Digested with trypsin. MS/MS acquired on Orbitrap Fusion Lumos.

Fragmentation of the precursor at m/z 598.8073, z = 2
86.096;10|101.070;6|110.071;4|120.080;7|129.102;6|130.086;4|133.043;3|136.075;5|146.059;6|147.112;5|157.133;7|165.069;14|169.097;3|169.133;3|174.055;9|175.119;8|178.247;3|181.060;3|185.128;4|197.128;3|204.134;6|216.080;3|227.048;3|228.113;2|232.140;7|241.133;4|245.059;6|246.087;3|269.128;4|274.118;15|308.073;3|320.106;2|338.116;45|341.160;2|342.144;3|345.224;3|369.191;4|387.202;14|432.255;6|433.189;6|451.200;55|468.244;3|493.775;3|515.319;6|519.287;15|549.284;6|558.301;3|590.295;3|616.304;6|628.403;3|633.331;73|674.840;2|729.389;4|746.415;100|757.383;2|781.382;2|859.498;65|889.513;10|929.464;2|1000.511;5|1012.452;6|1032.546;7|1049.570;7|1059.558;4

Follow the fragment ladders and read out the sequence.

The precursor m/z of 598.8073 at charge 2+ translates to a neutral mass of 1195.600 Da.

y ions: C-terminus first, starting mass water plus a proton (19.018):
y1 175.119: +156.101 = R
y2 232.140: +57.021 = G
y3 345.224: +113.084 = L/I
y4 432.255: +87.031 = S
y5 519.287: +87.032 = S
y6 633.331: +114.044 = N
y7 746.415: +113.084 = L/I
y8 859.498: +113.083 = L/I
y9 1049.570: +190.072 = W(+3.99)
The whole peptide (MH+) lies 147.04 above the last y ion, matching M(+15.99)

b ladder, read from the N-terminal end, beginning with a proton (1.007):
b? 338.116: +337.109 = a gap that this step does not resolve
b? 451.200: +113.084 = L/I

So the match is M(ox)W(kyn)LINSSIGR, and its mass works out to 1195.602 Da. The ladders do not distinguish L from I.

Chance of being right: 0.90
Labelled peaks:
mz,ion
86.096,L/I immonium
175.119,y1
232.140,y2
274.118,b2-CH4SO
320.106,b2-H2O
338.116,b2
345.224,y3
387.202,b3-CH4SO
432.255,y4
433.189,b3-H2O
451.200,b3
519.287,y5
590.295,p-NH3++
616.304,y6-NH3
633.331,y6
729.389,y7-NH3
746.415,y7
859.498,y8
1032.546,y9-NH3
1049.570,y9